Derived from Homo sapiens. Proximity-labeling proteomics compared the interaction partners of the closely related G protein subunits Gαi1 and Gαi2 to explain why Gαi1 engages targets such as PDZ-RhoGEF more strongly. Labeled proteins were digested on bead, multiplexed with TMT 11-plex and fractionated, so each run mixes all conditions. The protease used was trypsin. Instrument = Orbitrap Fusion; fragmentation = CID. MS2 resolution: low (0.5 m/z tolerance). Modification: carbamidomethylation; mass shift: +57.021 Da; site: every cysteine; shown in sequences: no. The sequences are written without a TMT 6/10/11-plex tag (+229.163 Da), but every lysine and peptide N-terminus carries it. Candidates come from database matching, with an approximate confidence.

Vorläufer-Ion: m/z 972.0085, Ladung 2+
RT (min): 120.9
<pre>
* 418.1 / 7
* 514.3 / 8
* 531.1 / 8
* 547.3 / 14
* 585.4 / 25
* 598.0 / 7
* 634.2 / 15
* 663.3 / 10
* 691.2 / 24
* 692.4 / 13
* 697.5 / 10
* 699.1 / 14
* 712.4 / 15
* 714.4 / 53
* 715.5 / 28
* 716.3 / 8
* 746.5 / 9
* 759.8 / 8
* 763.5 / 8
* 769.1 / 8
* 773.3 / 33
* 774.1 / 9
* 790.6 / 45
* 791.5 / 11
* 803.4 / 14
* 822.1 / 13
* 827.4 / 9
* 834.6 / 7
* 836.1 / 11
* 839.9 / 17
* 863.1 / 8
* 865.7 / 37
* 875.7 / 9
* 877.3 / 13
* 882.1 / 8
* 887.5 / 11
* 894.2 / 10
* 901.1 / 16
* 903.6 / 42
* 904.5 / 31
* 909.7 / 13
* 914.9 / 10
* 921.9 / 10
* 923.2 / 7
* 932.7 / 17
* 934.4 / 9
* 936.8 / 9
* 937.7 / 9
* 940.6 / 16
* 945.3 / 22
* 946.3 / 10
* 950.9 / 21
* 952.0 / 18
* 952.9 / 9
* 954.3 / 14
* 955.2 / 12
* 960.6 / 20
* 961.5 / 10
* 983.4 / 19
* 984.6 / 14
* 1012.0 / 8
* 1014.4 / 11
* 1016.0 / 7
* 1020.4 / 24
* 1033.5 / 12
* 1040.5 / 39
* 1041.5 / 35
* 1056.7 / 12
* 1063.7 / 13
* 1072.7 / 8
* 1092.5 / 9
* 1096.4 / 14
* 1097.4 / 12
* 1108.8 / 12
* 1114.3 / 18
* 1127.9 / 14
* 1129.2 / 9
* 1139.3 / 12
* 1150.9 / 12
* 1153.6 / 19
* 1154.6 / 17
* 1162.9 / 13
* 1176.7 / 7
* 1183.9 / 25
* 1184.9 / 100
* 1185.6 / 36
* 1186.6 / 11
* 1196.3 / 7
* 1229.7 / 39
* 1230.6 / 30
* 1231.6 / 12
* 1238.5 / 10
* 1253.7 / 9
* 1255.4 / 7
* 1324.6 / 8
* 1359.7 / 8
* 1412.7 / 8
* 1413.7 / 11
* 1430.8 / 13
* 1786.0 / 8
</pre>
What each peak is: 418.1 [b2] | 514.3 [y4] | 585.4 [y5] | 663.3 [a4] | 714.4 [y6] | 715.5 [y6 iso1] | 763.5 [y14++] | 790.6 [b5] | 791.5 [b5 iso1] | 903.6 [b6] | 904.5 [b6 iso1] | 960.6 [b7] | 961.5 [b7 iso1] | 983.4 [y9] | 984.6 [y9 iso1] | 1040.5 [y10] | 1153.6 [y11] | 1154.6 [y11 iso1] | 1229.7 [b10] | 1230.6 [b10 iso1] | 1412.7 [y13]
Hits:
#1 TSLCVLGPGDEAPLER, near certain
Modified residues: only the fixed ones; Chemical formula: C80[13C]4H140N21[15N]O28S; Theoretical neutral mass: 1942.0033 Da; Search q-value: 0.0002; Neutral mass: 1942.002 Da; Stretches of unproven order: T1-S2, C4-V5, P8-D10, P13-R16